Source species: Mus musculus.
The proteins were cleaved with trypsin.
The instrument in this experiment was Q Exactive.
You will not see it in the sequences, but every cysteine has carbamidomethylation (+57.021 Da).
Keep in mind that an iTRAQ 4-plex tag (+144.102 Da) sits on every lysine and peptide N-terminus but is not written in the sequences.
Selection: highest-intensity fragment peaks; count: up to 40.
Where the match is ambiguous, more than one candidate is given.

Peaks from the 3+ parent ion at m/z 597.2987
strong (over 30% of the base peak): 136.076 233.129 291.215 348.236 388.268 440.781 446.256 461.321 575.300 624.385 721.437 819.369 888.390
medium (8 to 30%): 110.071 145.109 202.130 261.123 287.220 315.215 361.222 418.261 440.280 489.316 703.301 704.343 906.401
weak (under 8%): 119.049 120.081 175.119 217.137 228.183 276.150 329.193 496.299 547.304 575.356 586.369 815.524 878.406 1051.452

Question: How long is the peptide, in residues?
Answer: It contains 13 residues.

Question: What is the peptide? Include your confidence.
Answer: GIMEEDSYPYIGK
Probability correct: 99%

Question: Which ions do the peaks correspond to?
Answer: 136.076 is immonium Y, 145.109 is cleaved tag, 202.130 is b1, 233.129 is internal YP-CO, 261.123 is internal YP, 287.220 is a2, 291.215 is y1, 315.215 is b2, 348.236 is y2, 361.222 is y5++, 418.261 is a3, 446.256 is b3, 461.321 is y3, 547.304 is a4, 575.300 is b4, 624.385 is y4, 704.343 is b5, 721.437 is y5, 819.369 is b6, 878.406 is a7, 888.390 is b7-H2O, 906.401 is b7, 1051.452 is b8-H2O

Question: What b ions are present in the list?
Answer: b1, b2, b3, b4, b5, b6 and b7.

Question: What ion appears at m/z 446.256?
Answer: The ion b3 accounts for m/z 446.256: the first 3 residues (GIM), charge 1+.

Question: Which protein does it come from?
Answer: Pro-cathepsin H (Ctsh, P49935), residues 196 to 208.